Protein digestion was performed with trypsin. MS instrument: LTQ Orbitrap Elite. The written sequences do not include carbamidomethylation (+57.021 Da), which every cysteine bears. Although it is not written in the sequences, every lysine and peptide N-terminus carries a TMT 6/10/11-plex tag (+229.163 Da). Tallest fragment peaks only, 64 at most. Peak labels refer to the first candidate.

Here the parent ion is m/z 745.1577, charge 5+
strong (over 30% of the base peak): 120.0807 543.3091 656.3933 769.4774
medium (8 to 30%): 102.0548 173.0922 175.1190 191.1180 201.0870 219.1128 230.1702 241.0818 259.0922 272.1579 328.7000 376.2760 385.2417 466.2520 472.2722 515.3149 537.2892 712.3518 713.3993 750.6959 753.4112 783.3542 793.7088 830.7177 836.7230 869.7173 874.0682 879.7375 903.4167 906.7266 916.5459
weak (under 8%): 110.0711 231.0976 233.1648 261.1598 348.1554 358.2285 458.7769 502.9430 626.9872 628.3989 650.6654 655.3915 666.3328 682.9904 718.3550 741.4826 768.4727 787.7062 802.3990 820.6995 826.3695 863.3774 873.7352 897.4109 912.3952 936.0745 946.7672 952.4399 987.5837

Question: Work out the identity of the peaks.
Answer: 175.1190 is y1 +R, 466.2520 is y4 +PGH, 537.2892 is y5 +A, 666.3328 is y6 +E, 802.3990 is y11(2+), 682.9904 is y16(3+), 783.3542 is y19(3+) +DGE, 826.3695 is y20(3+) +E, 912.3952 is y22(3+) +EE, 936.0745 is y23(3+) +A, 358.2285 is b1 +Q, 472.2722 is b2 +N, 543.3091 is b3 +A, 656.3933 is b4 +L, 769.4774 is b5 +L, 916.5459 is b6 +F, 987.5837 is b7 +A, 753.4112 is y11-H3PO4(2+), 515.3149 is a3, 628.3989 is a4, 741.4826 is a5, 173.0922 is internal AE-CO, 191.1180 is internal FA-CO, 201.0870 is internal AE, 219.1128 is internal FA, 231.0976 is internal EE-CO, 233.1648 is internal LF-CO, 241.0818 is internal EE-H2O, 259.0922 is internal EE, 261.1598 is internal LF, 348.1554 is internal FAE, 102.0548 is imm. E, 110.0711 is imm. H, 120.0807 is imm. F, 230.1702 is tag ion

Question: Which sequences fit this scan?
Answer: QNALLFAEEEDGEAGAEDKRS[Phospho]QEEAPGHR
Estimated confidence: high

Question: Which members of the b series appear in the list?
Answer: b1, b2, b3, b4, b5, b6 and b7.

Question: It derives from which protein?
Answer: Neurosecretory protein VGF (Vgf, P20156), residues 403 to 431.